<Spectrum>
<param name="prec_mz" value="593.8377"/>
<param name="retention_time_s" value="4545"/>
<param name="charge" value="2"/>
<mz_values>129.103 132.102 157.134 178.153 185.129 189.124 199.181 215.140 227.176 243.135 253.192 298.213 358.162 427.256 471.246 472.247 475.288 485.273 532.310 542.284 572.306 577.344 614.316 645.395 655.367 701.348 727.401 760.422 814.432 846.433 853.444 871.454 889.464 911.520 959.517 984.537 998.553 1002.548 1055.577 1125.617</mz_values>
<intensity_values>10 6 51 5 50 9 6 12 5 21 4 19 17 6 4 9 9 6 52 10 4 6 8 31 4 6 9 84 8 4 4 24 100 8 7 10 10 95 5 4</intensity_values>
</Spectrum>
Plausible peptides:
#1 ALLEDLGKASGL (confidence 0.99)
Chemical formula: C52H91N13O18
Precursor mass error: +0.3 ppm
Intensity explained: 87%
Protein match: Methyltransferase-like 26 (METTL26, Q96S19)
Observed mass: 1185.661 Da
Residues the ladder does not order: A1-L2, K8-A9
Peak assignments: 132.102 [y1], 157.134 [a2], 185.129 [b2], 189.124 [y2], 199.181 [LL-CO internal], 215.140 [LE-CO internal], 227.176 [LL internal], 243.135 [LE internal], 298.213 [b3], 358.162 [LED internal], 427.256 [b4], 471.246 [LLED internal], 475.288 [y5], 532.310 [y6], 542.284 [b5], 645.395 [y7], 655.367 [b6], 760.422 [y8], 871.454 [y9-H2O], 889.464 [y9], 911.520 [b9], 984.537 [y10-H2O], 998.553 [b10], 1002.548 [y10], 1055.577 [b11]

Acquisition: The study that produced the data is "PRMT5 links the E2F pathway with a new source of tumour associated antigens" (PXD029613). The sample derives from Homo sapiens. Recorded for this sample: strain: HCT116; material: colon cancer cells. Enzyme: none (no digestion step). Run on Orbitrap Fusion Lumos.